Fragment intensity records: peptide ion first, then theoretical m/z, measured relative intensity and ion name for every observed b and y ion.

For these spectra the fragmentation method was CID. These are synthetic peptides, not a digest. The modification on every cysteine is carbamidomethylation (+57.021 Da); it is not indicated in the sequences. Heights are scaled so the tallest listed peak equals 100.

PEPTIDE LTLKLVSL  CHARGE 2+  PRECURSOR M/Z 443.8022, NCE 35
132.1019;6[y1+] 215.1390;40[b2+] 219.1339;39[y2+] 318.2024;3[y3+] 328.2231;2[b3+] 336.7364;3[y6++]
378.2549;14[b7++] 387.2602;4[y7++] 431.2864;4[y4+] 456.3181;2[b4+] 559.3813;14[y5+] 569.4021;5[b5+]
668.4705;58[b6+] 672.4655;100[y6+] 755.5026;35[b7+] 773.5131;13[y7+]

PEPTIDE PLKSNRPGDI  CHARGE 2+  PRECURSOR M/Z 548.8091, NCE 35
211.1441;10[b2+] 247.1288;1[y2+] 336.1772;3[y6++] 339.2391;11[b3+] 397.2376;2[b7++] 401.2031;15[y4+]
426.2711;12[b4+] 443.7407;89[y8++] 483.2618;100[b9++] 500.2827;23[y9++] 540.3140;30[b5+] 557.3042;4[y5+]
671.3471;17[y6+] 696.4152;15[b6+] 758.3792;99[y7+] 886.4741;56[y8+] 999.5582;3[y9+]

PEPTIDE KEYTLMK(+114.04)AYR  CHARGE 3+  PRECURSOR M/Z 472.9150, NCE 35
175.1190;8[y1+] 258.1448;3[b2+] 261.6316;17[b4++] 318.1736;1[b5++] 326.1823;55[y4++] 338.1823;49[y2+]
383.6938;2[b6++] 391.7025;78[y5++] 409.2194;100[y3+] 421.2082;8[b3+] 448.2446;51[y6++] 498.7684;5[y7++]
504.7628;25[b7++] 522.2559;18[b4+] 540.2813;8[b8++] 580.3000;10[y8++] 621.8130;17[b9++] 635.3399;67[b5+]
644.8214;17[y9++] 651.3573;76[y4+] 766.3804;41[b6+] 782.3978;17[y5+] 895.4818;2[y6+]